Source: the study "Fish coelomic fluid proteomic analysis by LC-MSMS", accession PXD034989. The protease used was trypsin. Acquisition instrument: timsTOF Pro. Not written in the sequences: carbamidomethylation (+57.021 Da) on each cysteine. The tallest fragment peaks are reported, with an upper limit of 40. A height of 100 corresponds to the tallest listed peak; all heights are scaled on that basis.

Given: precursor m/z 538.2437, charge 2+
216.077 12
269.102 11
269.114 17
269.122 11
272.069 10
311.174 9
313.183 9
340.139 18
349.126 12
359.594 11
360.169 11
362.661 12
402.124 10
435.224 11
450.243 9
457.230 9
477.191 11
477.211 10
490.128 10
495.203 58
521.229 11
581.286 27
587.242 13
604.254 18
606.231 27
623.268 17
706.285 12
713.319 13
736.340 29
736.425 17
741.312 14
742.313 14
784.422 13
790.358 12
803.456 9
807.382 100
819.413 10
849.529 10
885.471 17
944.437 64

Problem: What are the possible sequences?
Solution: {"MHALQCMGK": "secure"}

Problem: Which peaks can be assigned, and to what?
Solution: 269.102 b2; 313.183 internal ALQ; 340.139 b3; 360.169 y6-17^2+; 435.224 b4-18; 450.243 internal HALQ; 477.191 y4-18; 495.203 y4; 581.286 b5; 606.231 y5-17; 623.268 y5; 713.319 a6; 736.340 y6; 741.312 b6; 790.358 y7-17; 807.382 y7; 944.437 y8